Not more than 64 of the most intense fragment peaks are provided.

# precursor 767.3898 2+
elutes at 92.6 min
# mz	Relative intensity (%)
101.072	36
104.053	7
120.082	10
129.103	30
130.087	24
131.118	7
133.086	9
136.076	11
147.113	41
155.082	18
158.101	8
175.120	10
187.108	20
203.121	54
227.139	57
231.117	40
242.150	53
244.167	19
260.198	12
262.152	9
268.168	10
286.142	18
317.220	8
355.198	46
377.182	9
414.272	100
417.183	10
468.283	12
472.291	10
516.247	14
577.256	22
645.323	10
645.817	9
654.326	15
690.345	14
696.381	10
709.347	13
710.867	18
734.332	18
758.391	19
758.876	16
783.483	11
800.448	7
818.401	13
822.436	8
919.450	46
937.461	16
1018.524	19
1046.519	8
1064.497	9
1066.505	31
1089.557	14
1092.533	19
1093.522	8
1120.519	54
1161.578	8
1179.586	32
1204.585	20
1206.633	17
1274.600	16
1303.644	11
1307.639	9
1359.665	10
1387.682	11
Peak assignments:
101.072 Q immonium
104.053 M immonium
175.120 y1
203.121 a2
231.117 b2
262.152 y2
286.142 internal VDA
516.247 b5
577.256 y5
690.345 y6
758.391 prec-H2O²⁺
758.876 prec-NH3²⁺
818.401 y7
919.450 y8
1018.524 y9
1089.557 y10
1204.585 y11
1303.644 y12
1359.665 b13
Candidate sequences:
- MVVDAVTQLGEESR 90%
Modifications: none
Formula: C63H108N18O24S
Calculated mass: 1532.7505 Da
Mass error: +9.5 ppm
Matched intensity: 31%
Backbone bonds with an ion: 10 of 13
Measured neutral mass: 1532.765 Da

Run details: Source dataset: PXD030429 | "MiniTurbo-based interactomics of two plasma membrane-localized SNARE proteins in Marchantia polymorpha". Taxon: Marchantia polymorpha. Peptides were produced with trypsin as the protease. Setup: Q Exactive, HCD.